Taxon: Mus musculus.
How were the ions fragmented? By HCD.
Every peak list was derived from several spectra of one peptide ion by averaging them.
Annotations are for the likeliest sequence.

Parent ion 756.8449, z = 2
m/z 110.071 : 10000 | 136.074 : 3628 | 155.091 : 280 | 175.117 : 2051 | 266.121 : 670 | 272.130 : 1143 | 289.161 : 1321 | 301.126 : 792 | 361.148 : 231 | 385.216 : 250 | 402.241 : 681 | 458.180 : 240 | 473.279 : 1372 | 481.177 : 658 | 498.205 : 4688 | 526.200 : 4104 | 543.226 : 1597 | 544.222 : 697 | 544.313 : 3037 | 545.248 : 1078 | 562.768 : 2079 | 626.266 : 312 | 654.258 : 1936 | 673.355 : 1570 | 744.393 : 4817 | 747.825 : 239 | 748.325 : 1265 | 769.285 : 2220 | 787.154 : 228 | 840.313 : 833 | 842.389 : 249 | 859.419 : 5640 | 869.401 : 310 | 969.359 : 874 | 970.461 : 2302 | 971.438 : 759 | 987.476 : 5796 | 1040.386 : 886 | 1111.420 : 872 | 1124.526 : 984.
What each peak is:
ion	m/z
y1	175.117
y2	289.161
y3	402.241
y4	473.279
y5	544.313
y6	673.355
y7	744.393
y8	859.419
y9	987.476
y10	1124.526
y10^2	562.768
b4	526.200
b5	654.258
b6	769.285
b7	840.313
b8	969.359
b9	1040.386
b10	1111.420
y2-NH3	272.130
y3-NH3	385.216
y8-NH3	842.389
y9-NH3	970.461
a3	361.148
a4	498.205
a5	626.266
precursor-H2O^2	747.825
precursor-NH3^2	748.325
internal HQ	266.121
internal YH	301.126
internal NYHQ	543.226
Imm-H	110.071
Imm-Y	136.074
internal NYHQ M+1	544.222
Peptide candidates: {"Q[-17.0265]NYHQDAEAAINR": 0.99}
Elemental formula: C63H93N21O23
Theoretical neutral mass: 1511.6753 Da
Source protein: Ferritin heavy chain (Fth1, P09528)
Location: 11-23
Species: Mus musculus
Stretches of unproven order: Q1-Y3